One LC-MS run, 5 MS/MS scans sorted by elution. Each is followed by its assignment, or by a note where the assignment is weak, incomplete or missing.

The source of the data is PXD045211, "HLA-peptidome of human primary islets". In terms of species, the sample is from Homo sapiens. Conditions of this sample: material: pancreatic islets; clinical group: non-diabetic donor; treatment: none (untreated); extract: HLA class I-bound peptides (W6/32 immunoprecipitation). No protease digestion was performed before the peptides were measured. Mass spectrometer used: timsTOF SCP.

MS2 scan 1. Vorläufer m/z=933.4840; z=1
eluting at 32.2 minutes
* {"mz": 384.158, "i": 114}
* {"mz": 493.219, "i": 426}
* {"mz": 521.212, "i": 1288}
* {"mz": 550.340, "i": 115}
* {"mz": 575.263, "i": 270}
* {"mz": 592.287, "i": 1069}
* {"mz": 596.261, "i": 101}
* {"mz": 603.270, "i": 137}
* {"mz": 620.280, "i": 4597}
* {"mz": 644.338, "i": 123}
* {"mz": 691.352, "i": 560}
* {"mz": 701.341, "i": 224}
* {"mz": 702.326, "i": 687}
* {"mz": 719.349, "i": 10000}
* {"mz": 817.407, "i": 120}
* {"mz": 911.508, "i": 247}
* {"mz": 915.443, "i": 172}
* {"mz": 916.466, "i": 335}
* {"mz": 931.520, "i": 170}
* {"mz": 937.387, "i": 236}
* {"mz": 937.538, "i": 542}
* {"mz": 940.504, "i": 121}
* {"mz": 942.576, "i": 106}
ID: PGDNHVVPV - high
Chemical formula: C41H64N12O13; Error: +5.5 ppm; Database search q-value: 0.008; Species: Homo sapiens; Precursor neutral mass: 932.477 Da
Annotated peaks: y5 (550.340) | b5 (521.212) | b6 (620.280) | b7 (719.349) | b7-H2O (701.341) | b7-NH3 (702.326) | a5 (493.219) | a6 (592.287) | a7 (691.352)

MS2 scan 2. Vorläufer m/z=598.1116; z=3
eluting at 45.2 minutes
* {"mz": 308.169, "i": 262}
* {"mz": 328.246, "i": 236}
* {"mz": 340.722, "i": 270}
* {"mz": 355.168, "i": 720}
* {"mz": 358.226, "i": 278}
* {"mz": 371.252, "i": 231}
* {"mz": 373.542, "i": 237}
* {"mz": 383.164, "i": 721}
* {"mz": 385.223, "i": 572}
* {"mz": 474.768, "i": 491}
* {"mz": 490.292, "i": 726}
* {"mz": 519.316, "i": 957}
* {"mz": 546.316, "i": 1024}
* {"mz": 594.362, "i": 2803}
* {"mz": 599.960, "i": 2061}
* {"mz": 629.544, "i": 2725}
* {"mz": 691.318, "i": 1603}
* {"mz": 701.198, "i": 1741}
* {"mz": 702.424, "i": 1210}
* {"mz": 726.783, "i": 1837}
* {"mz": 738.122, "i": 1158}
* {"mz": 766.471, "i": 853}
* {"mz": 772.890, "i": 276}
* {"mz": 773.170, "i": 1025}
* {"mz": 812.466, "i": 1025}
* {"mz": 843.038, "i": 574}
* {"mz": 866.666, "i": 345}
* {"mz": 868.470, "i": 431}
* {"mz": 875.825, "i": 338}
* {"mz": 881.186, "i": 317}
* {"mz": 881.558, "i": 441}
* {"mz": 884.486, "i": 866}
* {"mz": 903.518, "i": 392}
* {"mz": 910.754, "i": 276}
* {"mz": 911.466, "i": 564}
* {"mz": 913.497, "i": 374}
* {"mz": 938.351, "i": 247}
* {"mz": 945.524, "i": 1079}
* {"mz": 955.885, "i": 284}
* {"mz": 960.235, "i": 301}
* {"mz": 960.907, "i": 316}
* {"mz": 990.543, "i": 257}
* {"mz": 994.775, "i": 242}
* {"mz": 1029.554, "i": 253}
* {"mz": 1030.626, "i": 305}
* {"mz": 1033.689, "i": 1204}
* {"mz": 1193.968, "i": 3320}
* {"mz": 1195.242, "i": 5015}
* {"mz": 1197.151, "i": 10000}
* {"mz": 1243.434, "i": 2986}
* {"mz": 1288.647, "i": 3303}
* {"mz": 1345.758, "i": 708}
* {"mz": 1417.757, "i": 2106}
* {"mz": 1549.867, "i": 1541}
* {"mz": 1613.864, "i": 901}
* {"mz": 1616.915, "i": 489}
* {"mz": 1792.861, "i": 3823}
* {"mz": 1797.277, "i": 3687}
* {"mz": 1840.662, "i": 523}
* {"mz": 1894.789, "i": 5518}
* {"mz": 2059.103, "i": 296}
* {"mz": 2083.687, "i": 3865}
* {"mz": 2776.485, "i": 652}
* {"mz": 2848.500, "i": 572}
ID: unknown
Precursor neutral mass: 1791.313 Da

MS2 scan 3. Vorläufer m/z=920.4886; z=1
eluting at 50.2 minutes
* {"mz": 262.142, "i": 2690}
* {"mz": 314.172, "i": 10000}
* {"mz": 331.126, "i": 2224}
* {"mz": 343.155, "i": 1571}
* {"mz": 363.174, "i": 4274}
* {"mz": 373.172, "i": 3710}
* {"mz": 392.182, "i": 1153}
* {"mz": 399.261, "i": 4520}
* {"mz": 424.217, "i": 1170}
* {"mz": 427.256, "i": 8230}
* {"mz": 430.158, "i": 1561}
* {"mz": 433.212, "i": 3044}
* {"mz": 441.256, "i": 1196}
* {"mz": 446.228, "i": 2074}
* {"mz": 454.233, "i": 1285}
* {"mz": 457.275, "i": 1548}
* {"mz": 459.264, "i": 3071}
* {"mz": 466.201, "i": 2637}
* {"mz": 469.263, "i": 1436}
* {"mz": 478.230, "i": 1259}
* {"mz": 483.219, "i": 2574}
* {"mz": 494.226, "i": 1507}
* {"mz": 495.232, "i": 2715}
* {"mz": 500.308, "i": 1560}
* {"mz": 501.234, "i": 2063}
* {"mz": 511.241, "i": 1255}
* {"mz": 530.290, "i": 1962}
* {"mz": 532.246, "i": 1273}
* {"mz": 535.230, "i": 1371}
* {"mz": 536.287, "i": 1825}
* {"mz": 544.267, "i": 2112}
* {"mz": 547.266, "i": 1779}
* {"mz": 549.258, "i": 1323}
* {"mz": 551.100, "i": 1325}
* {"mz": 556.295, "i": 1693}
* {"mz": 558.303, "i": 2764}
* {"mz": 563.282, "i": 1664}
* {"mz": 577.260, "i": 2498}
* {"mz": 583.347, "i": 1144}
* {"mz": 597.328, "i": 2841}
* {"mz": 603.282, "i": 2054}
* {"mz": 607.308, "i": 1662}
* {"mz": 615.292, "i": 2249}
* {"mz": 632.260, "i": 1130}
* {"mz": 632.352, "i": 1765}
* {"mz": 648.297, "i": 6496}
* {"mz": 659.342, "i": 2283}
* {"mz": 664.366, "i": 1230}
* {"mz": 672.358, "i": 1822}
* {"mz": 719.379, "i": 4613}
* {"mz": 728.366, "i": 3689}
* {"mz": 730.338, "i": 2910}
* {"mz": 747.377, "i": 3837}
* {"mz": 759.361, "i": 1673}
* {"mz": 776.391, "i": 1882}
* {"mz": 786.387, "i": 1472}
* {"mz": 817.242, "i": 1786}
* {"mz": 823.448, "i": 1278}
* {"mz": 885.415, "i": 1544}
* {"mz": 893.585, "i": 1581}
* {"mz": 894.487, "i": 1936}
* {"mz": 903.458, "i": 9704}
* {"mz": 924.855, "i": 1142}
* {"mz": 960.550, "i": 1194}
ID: AELLMTSGV - high
Chemical formula: C39H69N9O14S; Error: +14.0 ppm; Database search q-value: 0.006; Precursor neutral mass: 919.481 Da
Annotated peaks: y3 (262.142) | y5 (494.226) | y6 (607.308) | b3 (314.172) | b4 (427.256) | b5 (558.303) | b6 (659.342) | b7-H2O (728.366) | a4 (399.261) | p-NH3 (903.458) | int(LMTS) (433.212) | int(LLMT) (459.264)

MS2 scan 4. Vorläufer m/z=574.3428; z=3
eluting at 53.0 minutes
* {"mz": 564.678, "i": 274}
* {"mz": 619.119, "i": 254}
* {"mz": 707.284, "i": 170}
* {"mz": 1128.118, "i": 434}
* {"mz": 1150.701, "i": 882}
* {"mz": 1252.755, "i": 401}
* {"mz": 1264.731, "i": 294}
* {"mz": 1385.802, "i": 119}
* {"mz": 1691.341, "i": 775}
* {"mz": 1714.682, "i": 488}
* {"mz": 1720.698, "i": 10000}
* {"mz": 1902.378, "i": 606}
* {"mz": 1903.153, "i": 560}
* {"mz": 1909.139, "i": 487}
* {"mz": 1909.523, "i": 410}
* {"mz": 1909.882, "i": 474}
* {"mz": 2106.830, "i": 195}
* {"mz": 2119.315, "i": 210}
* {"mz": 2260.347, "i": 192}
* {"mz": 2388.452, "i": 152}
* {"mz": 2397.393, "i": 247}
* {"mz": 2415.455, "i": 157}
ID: unidentified
Precursor neutral mass: 1720.007 Da

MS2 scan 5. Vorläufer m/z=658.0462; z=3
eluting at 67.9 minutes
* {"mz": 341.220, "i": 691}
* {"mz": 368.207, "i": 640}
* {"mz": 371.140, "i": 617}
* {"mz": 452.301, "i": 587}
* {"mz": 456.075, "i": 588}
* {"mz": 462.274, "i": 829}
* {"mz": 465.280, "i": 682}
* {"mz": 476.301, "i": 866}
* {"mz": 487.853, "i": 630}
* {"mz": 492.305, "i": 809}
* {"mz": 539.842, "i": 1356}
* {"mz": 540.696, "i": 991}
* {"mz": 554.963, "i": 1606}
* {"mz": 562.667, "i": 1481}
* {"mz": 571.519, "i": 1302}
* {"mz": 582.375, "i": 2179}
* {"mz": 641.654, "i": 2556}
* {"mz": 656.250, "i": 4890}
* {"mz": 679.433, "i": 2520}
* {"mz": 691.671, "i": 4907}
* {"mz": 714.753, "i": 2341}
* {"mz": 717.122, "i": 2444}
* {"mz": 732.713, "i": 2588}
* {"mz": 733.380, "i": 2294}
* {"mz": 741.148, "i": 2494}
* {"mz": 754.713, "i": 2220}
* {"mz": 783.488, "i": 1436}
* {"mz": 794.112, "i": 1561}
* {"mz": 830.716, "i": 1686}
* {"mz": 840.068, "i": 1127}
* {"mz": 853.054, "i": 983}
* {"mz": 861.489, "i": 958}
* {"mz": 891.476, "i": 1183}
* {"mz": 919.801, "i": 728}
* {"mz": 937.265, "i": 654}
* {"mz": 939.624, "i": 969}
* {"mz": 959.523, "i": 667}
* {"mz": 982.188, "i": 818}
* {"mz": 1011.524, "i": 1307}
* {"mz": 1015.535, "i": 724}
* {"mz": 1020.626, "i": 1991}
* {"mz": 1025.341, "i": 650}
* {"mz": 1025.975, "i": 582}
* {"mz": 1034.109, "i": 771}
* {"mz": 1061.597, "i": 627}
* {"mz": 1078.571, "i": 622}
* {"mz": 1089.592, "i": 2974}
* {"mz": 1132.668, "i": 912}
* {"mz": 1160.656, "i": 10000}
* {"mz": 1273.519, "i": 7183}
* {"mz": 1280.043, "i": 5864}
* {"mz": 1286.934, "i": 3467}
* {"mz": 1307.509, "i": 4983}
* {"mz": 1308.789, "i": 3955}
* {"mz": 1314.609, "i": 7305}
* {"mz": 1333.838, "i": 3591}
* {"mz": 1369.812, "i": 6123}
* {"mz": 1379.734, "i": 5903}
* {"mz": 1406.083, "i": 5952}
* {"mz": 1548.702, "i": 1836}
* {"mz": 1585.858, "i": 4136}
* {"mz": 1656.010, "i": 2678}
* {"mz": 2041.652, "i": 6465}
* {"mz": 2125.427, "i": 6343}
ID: no reliable match
Precursor neutral mass: 1971.117 Da